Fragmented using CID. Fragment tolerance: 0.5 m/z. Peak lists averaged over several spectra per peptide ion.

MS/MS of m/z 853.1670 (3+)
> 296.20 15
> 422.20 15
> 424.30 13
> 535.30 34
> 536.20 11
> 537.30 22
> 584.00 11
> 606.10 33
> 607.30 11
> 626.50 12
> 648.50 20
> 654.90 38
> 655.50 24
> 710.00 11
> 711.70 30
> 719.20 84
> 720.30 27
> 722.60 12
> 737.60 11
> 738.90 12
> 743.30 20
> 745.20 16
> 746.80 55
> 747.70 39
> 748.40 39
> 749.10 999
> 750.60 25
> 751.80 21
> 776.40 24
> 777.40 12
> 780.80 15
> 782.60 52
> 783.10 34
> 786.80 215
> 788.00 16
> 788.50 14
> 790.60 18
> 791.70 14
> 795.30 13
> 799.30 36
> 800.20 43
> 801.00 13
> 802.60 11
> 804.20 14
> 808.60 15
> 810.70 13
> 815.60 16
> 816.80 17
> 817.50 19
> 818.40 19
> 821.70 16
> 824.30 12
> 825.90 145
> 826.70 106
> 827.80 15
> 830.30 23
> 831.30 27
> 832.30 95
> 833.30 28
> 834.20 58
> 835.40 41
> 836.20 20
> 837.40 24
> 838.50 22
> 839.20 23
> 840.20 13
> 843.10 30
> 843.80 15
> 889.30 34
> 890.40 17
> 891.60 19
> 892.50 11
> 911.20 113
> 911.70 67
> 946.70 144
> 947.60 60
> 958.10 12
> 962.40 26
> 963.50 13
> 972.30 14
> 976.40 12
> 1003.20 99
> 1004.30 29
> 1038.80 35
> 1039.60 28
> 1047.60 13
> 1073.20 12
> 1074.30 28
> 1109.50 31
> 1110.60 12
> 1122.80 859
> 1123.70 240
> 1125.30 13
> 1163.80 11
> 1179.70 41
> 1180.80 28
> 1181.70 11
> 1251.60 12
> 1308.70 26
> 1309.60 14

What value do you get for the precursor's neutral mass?
Take the m/z, subtract 1.00728, multiply what remains by 3, and you get 2556.479 Da.

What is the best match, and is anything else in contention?
LSIPAALALGSAALGAAFATGLFLGKR [near certain]

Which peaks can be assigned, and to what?
749.10  y24+++
1122.80  y24++
786.80  y25+++
825.90  y17++
946.70  y20++
911.20  y19++
1003.20  y21++
834.20  b19++
782.60  y16++
654.90  y13++
1038.80  y22++
535.30  b6-H2O+
1109.50  y10+
711.70  y14++
1074.30  y23++
1308.70  y13+
1309.60  y13+ isotope
1110.60  y10+ isotope
536.20  b6-H2O+ isotope

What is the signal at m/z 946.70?
The peak at m/z 946.70 is y20++: the last 20 residues (ALGSAALGAAFATGLFLGKR), charge 2+.

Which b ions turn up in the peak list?
b19.

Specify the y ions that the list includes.
y10, y13, y14, y16, y17, y19, y20, y21, y22, y23, y24 and y25.

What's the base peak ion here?
m/z 749.10: y24+++, the last 24 residues (PAALALGSAALGAAFATGLFLGKR), charge 3+.